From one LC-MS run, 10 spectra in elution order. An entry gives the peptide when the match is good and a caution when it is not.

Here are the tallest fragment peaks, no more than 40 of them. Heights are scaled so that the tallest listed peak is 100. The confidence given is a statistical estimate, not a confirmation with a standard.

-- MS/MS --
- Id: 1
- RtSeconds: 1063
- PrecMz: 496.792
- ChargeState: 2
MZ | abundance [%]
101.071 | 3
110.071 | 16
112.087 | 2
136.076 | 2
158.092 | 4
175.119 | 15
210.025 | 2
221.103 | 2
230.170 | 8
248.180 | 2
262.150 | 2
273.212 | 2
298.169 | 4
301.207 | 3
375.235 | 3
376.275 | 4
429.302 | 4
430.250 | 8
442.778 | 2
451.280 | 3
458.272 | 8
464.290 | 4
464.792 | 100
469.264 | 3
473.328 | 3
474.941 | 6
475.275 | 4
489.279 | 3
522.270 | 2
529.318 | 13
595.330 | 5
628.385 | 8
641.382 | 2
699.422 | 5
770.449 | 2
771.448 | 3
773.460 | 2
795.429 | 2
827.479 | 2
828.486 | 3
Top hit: [TMT6plex]-AM[Oxidation]VTGLR
Certainty: 90%
Other possibilities: none
Peak identities:
175.119 → y1
301.207 → b1
158.092 → y1-NH3
641.382 → b5-CH4SO
273.212 → a1
464.792 → p-CH4SO++
112.087 → immonium R-NH3
230.170 → tag ion
Probable second peptide in the scan: [TMT6plex]-AEVVAQHM[Oxidation]ISR (3+, m/z 495.94): y2 262.150, y3 375.235, b2 430.250, y4 522.270, b3 529.318, b4 628.385, b5 699.422, b6 827.479

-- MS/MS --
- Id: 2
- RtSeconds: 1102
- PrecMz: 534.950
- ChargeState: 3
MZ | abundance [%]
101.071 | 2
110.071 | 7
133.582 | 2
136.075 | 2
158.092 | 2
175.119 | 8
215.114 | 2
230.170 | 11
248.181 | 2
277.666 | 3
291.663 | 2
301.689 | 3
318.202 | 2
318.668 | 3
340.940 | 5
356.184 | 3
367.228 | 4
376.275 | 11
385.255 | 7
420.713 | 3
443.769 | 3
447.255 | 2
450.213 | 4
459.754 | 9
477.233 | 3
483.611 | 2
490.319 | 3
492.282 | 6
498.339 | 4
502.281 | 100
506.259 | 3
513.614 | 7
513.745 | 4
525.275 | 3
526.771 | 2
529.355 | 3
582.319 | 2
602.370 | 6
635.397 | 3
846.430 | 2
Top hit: [TMT6plex]-M[Oxidation]M[Oxidation]GGQTTHLPLR
Certainty: 90%
Other possibilities: none
Peak identities:
175.119 → y1
385.255 → y3
498.339 → y4
635.397 → y5
318.202 → y5++
158.092 → y1-NH3
513.614 → p-CH4SO+++
101.071 → immonium Q
110.071 → immonium H
230.170 → tag ion

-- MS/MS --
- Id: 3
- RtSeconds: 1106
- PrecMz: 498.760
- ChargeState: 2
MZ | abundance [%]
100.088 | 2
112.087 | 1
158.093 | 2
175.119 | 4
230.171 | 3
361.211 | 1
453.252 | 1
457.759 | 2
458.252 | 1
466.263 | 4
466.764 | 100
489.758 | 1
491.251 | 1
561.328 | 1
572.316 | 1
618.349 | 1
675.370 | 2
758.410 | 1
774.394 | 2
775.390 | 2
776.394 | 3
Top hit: [TMT6plex]-MSLGGM[Oxidation]R
Certainty: 90%
Other possibilities: none
Peak identities:
175.119 → y1
361.211 → b1
561.328 → b3
618.349 → b4
675.370 → b5
158.093 → y1-NH3
572.316 → y6-CH4SO
758.410 → b6-CH4SO
466.764 → p-CH4SO++
489.758 → p-H2O++
112.087 → immonium R-NH3
230.171 → tag ion

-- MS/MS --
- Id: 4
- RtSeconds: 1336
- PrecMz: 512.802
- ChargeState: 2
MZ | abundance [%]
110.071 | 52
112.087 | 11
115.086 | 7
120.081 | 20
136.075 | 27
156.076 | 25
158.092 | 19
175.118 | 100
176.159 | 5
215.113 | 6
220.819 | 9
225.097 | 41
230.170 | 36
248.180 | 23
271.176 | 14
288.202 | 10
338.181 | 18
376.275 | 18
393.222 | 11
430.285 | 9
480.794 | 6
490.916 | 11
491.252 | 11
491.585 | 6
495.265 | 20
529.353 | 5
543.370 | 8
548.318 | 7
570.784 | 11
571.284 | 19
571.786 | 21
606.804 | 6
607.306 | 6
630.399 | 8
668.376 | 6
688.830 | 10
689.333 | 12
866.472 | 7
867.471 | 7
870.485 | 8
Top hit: [TMT6plex]-SLVTYGR
Certainty: 95%
Other possibilities: none
Peak identities:
175.118 → y1
430.285 → b2
529.353 → b3
630.399 → b4
158.092 → y1-NH3
215.113 → y2-NH3
112.087 → immonium R-NH3
136.075 → immonium Y
230.170 → tag ion

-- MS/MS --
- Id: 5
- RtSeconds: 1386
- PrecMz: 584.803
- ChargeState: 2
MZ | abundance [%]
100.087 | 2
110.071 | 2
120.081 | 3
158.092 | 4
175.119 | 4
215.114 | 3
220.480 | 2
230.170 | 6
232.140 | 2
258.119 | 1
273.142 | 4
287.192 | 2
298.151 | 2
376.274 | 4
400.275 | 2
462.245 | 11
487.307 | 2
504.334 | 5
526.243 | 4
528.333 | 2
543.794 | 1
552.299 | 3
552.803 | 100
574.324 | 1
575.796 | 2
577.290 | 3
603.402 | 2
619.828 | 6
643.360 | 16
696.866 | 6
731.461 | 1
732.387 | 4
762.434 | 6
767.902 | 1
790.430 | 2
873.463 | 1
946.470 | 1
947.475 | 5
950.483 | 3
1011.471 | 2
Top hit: [TMT6plex]-GLQDFM[Oxidation]GR
Certainty: 99%
Other possibilities: none
Peak identities:
175.119 → y1
232.140 → y2
526.243 → y4
287.192 → b1
400.275 → b2
528.333 → b3
643.360 → b4
790.430 → b5
158.092 → y1-NH3
215.114 → y2-NH3
462.245 → y4-CH4SO
873.463 → b6-CH4SO
762.434 → a5
552.803 → p-CH4SO++
575.796 → p-H2O++
120.081 → immonium F
230.170 → tag ion

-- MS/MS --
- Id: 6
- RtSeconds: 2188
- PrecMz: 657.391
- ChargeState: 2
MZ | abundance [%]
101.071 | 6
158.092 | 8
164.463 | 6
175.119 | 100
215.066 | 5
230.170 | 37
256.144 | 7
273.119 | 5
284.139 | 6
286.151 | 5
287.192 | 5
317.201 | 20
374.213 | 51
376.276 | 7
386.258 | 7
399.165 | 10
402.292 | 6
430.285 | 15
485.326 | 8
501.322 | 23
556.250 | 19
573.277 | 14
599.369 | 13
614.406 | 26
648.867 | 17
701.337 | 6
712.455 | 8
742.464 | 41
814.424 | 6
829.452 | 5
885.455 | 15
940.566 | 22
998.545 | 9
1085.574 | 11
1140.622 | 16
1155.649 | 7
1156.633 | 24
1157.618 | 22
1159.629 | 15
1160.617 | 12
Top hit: [TMT6plex]-GVVNILDAQR
Certainty: 99%
Other possibilities: none
Peak identities:
175.119 → y1
374.213 → y3
829.452 → y7
287.192 → b1
386.258 → b2
485.326 → b3
599.369 → b4
712.455 → b5
940.566 → b7
158.092 → y1-NH3
286.151 → y2-NH3
648.867 → p-NH3++
101.071 → immonium Q
230.170 → tag ion
Probable second peptide in the scan: [TMT6plex]-SIAIQPWDR (2+, m/z 657.87): b2 430.285, b3 501.322, y4 573.277, b4 614.406, y5 701.337, b5 742.464, y6 814.424, y7 885.455, y8 998.545, b8 1140.622

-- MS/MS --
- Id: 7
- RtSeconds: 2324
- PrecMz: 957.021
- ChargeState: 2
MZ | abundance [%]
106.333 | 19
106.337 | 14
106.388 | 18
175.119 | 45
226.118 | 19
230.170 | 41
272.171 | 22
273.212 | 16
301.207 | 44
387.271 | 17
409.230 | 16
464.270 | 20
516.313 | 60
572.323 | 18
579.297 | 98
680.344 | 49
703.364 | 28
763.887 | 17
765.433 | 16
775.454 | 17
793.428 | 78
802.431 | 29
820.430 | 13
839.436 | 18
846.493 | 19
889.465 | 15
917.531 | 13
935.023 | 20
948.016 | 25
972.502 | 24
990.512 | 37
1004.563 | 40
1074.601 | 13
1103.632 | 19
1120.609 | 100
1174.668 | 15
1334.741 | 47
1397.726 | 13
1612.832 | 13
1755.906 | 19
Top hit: [TMT6plex]-AYDTIPAIHADELVR
Certainty: 99%
Other possibilities: none
Peak identities:
175.119 → y1
387.271 → y3
516.313 → y4
839.436 → y7
1120.609 → y10
1334.741 → y12
1612.832 → y14
301.207 → b1
464.270 → b2
579.297 → b3
680.344 → b4
793.428 → b5
1074.601 → b8
1397.726 → b11
763.887 → b12++
820.430 → b13++
273.212 → a1
765.433 → a5
948.016 → p-H2O++
230.170 → tag ion

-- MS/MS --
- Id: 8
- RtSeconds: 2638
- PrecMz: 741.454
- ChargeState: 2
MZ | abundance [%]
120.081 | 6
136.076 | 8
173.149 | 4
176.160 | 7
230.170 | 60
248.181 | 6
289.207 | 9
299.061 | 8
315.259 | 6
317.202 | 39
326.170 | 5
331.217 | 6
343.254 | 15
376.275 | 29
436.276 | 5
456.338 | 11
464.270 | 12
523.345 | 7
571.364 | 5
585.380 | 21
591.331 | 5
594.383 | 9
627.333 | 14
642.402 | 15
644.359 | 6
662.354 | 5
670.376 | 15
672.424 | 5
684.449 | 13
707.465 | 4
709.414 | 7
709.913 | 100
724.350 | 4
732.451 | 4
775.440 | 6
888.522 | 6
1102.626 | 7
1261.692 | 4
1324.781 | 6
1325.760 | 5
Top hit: [TMT6plex]-TTETLIAFK[TMT6plex]
Certainty: 99%
Other possibilities: none
Peak identities:
376.275 → y1
523.345 → y2
594.383 → y3
707.465 → y4
331.217 → b1
662.354 → b4
775.440 → b5
888.522 → b6
732.451 → p-H2O++
120.081 → immonium F
230.170 → tag ion

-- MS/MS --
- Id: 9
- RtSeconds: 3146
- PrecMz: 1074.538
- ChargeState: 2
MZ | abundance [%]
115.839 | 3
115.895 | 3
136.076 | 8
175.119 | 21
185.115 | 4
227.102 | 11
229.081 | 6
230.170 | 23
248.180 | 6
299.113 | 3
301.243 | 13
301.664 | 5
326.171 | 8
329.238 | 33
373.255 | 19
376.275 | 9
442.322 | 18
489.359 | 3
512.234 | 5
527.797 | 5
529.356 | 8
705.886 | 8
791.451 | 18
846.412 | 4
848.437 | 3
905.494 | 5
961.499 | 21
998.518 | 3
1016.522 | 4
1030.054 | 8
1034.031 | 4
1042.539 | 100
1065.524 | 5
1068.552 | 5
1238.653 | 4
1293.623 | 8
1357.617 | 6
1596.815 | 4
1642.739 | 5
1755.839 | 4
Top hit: [TMT6plex]-VISFDNYGIGM[Oxidation]MSDVVR
Certainty: 55%
Other possibilities: [TMT6plex]-VISFDNYGIGMM[Oxidation]SDVVR (45%)
The doubt is over which residue is modified.
Peak identities, taking the likeliest candidate:
175.119 → y1
373.255 → y3
1357.617 → y12
329.238 → b1
442.322 → b2
529.356 → b3
791.451 → b5
905.494 → b6
1068.552 → b7
1238.653 → b9
846.412 → y8-CH4SO
1016.522 → y10-CH4SO
1293.623 → y12-CH4SO
1755.839 → y16-CH4SO
301.243 → a1
1042.539 → p-CH4SO++
1065.524 → p-H2O++
136.076 → immonium Y
230.170 → tag ion

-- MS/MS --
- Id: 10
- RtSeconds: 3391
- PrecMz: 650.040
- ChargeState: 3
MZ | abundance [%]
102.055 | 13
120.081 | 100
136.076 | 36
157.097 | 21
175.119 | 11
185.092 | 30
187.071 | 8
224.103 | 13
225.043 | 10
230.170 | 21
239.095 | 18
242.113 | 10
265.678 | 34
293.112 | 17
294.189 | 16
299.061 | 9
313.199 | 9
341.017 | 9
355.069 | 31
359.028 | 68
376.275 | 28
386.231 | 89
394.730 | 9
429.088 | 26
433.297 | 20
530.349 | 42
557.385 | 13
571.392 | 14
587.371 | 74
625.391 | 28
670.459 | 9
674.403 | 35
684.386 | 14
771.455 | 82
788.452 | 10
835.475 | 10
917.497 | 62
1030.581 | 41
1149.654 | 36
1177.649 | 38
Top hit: [TMT6plex]-TLLYDADGEAVAVLLR
Certainty: 90%
Other possibilities: none
Peak identities:
175.119 → y1
571.392 → y5
670.459 → y6
557.385 → b3
835.475 → b5
102.055 → immonium E
136.076 → immonium Y
230.170 → tag ion

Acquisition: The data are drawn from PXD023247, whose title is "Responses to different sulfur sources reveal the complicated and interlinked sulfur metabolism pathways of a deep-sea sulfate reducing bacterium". Sample from Oceanidesulfovibrio marinus. Experimental condition: run type: fraction series; strain: CS1; material: cells. Digestion: trypsin. Fragment spectra were generated by HCD and measured on Q Exactive Plus.